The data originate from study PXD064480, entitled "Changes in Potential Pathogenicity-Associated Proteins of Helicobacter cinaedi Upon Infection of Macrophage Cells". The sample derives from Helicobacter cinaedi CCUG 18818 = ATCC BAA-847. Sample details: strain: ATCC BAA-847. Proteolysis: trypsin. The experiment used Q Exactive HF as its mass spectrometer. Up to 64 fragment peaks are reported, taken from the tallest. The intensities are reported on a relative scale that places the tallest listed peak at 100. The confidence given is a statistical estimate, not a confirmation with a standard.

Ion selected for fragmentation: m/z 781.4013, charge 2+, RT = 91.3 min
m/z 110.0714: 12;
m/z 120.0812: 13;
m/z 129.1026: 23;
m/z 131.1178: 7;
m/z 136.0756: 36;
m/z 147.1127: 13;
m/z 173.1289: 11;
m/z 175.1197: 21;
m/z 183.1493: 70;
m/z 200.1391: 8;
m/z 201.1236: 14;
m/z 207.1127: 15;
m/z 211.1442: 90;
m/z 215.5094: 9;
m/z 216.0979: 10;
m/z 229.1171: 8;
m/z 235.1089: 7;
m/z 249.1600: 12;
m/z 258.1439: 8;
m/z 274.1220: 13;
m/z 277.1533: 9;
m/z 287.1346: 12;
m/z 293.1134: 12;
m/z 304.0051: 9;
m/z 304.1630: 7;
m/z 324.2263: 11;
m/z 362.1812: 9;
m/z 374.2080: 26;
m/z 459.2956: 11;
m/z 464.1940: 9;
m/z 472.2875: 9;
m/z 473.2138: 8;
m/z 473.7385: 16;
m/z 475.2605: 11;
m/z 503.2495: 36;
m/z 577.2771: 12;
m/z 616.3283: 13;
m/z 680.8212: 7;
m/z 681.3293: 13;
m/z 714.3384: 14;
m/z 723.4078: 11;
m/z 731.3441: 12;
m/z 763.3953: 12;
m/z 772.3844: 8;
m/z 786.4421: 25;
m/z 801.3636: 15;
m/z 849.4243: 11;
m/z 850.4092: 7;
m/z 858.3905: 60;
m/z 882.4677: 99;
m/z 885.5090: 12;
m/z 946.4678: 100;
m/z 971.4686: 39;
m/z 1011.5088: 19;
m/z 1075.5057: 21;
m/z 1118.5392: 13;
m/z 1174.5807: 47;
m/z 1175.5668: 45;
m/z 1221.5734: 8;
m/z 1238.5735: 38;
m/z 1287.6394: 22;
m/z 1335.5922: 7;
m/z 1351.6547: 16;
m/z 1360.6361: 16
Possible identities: {"IPIYEPGLEEM(+15.99)VR": "99%"}
Modified residues: oxidation on M11 | Chemical formula: C70H112N16O22S | Theoretical neutral mass: 1560.7858 Da | Mass error: +1.5 ppm | Explained intensity: 51% | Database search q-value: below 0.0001 | Neutral mass: 1560.788 Da | Order not fixed by the main ion series: I1-P2, G7-V12
Labelled peaks:
136.0756	immonium Y
175.1197	y1
183.1493	a2
211.1442	b2
324.2263	b3
374.2080	internal-PIY
473.7385	y8++
503.2495	internal-PIYE
616.3283	b5
772.3844	prec-H2O++
849.4243	y7
882.4677	y8-CH4SO
946.4678	y8
1011.5088	y9-CH4SO
1075.5057	y9
1174.5807	y10-CH4SO
1238.5735	y10
1351.6547	y11